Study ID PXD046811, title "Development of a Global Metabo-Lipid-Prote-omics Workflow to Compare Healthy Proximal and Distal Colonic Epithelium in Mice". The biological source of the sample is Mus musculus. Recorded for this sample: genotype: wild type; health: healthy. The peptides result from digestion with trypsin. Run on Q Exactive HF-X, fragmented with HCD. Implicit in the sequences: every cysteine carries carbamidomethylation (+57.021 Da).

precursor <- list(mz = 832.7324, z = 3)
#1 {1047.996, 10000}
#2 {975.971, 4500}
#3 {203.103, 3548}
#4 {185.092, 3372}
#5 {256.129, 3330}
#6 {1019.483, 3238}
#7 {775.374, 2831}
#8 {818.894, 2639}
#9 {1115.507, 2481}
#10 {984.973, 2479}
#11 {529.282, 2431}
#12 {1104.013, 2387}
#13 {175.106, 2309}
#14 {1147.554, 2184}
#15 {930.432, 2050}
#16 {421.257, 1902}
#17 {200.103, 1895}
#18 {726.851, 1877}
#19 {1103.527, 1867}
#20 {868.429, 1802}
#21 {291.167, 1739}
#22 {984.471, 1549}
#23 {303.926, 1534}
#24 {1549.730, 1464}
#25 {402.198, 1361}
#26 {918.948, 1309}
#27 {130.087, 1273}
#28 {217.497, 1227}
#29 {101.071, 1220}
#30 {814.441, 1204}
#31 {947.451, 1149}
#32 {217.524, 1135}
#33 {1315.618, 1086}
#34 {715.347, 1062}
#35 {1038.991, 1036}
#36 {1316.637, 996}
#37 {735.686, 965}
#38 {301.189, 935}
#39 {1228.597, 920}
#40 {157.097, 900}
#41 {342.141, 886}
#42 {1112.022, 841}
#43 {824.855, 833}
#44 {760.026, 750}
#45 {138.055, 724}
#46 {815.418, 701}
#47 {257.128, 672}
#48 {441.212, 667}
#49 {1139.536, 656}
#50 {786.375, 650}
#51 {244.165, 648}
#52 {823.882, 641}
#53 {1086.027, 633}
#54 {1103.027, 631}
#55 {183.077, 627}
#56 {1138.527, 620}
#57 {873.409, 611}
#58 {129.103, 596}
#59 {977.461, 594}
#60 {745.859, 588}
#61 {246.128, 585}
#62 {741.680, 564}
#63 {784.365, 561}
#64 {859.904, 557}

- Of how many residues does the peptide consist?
  It has 27 residues.

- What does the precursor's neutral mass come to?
  2495.175 Da, found by subtracting 1.00728 from the m/z and multiplying the difference by 3.

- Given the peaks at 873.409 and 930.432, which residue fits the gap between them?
  The gap equals 57.023 and corresponds to glycine (G), which has a residue mass of 57.021.

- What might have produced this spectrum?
  TTAQGSGGTVSPHSLGQGSAGEPMGPK (high)

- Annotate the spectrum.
  * 101.07 = Imm-Q
* 129.10 = y(1)-H2O
* 130.09 = y(1)-NH3
* 175.11 = a(2)
* 185.09 = b(2)-H2O
* 200.10 = int. AQ
* 203.10 = b(2)
* 244.17 = y(2)
* 256.13 = b(3)-H2O
* 301.19 = y(3)
* 402.20 = b(4)
* 441.21 = b(5)-H2O
* 529.28 = y(5)
* 715.35 = y(7)
* 726.85 = y(15) 2+
* 775.37 = y(16) 2+
* 786.38 = y(8)
* 818.89 = y(17) 2+
* 859.90 = y(18)-NH3 2+
* 868.43 = y(18) 2+
* 873.41 = y(9)
* 918.95 = y(19) 2+
* 930.43 = y(10)
* 947.45 = b(11)
* 975.97 = y(21) 2+
* 984.47 = b(22) 2+
* 984.97 = b(22) 2+ M+1
* 1019.48 = y(22) 2+
* 1038.99 = y(23)-H2O 2+
* 1048.00 = y(23) 2+
* 1103.03 = y(24)-H2O 2+
* 1103.53 = y(24)-NH3 2+
* 1112.02 = y(24) 2+
* 1115.51 = y(12)
* 1138.53 = y(25)-H2O 2+
* 1147.55 = y(25) 2+
* 1228.60 = y(13)
* 1315.62 = y(14)
* 1549.73 = y(16)

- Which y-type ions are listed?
  y2, y3, y5, y7, y8, y9, y10, y12, y13, y14, y15, y16, y17, y18, y19, y21, y22, y23, y24 and y25.

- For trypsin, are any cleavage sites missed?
  Missed sites: 0.

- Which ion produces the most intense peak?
  The annotation at m/z 1047.996 is y(23) 2+, which stands for the last 23 residues (GSGGTVSPHSLGQGSAGEPMGPK), charge 2+.